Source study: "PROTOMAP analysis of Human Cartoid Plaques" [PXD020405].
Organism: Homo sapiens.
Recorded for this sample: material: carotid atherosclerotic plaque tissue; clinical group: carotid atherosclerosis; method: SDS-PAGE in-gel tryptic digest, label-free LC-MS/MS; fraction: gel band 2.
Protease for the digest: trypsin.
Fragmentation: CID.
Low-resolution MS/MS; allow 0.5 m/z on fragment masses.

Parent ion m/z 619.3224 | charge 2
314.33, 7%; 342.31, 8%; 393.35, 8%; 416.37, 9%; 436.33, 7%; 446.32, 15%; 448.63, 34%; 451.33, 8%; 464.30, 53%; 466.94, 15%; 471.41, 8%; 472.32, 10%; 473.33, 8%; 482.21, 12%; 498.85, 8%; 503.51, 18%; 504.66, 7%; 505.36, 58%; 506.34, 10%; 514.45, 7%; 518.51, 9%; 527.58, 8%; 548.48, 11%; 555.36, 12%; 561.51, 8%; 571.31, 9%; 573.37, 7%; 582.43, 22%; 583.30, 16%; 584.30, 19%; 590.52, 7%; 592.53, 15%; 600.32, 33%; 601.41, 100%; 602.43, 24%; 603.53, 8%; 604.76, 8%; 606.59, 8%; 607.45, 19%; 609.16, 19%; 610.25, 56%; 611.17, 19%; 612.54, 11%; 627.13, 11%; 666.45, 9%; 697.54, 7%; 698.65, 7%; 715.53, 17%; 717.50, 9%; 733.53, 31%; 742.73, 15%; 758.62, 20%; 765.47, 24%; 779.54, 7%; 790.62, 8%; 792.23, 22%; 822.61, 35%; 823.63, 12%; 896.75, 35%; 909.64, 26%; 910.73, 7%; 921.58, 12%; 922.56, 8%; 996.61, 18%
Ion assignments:
448.63 y3
505.36 y4
765.47 y6
822.61 y7
909.64 y8
996.61 y9
498.85 y9(2+)
416.37 b5
733.53 b8
790.62 b9
600.32 y5-H2O
715.53 b8-H2O
610.25 prec-H2O(2+)
506.34 y4+i
823.63 y7+i
910.73 y8+i
Best candidate: AGLSSGFIGC[Propionamide]VR (70%)
Measured neutral mass: 1236.630 Da